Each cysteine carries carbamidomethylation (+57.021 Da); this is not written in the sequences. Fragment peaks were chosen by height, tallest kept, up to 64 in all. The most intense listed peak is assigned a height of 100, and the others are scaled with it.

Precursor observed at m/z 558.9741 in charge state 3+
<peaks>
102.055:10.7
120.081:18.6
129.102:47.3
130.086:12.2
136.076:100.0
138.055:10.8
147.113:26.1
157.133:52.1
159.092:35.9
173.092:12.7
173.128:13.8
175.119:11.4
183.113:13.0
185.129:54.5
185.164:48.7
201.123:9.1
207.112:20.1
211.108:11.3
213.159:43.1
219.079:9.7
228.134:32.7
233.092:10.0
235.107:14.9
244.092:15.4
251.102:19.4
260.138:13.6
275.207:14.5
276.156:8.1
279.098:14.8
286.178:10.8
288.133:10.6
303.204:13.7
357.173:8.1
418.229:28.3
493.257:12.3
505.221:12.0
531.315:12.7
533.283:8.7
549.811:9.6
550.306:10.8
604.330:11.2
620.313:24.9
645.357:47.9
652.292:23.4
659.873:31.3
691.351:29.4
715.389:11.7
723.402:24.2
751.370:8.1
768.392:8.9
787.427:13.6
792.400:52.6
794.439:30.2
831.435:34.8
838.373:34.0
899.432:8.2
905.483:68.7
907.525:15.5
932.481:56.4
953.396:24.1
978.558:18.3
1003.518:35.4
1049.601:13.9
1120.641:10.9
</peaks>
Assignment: INEPTAAALAYGLDKK
Match probability: 0.90
Next best: INEPTAAAIAYGLDKK, 0.05
Mods: none | Monoisotopic mass: 1673.8988 Da | Precursor error: +1.0 ppm | Intensity explained: 29% | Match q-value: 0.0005 | Measured neutral mass: 1673.900 Da | Specificity: one end was not made by the enzyme | Residues the ladder does not order: I1-N2, P4-T5, Y11-D14
What each peak is under the best match: 102.06 -> imm. E | 129.10 -> y1-H2O | 130.09 -> y1-NH3 | 136.08 -> imm. Y | 147.11 -> y1 | 211.11 -> b2-NH3 | 228.13 -> b2 | 275.21 -> y2 | 357.17 -> b3 | 659.87 -> y13 2+ | 715.39 -> y14-H2O 2+ | 723.40 -> y6 | 751.37 -> b8-NH3 | 768.39 -> b8 | 794.44 -> y7 | 907.53 -> y8 | 978.56 -> y9 | 1049.60 -> y10 | 1120.64 -> y11

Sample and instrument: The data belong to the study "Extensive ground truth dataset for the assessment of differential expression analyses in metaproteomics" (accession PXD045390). The digestion used trypsin. Precursors were fragmented using HCD; instrument: Orbitrap Exploris 480.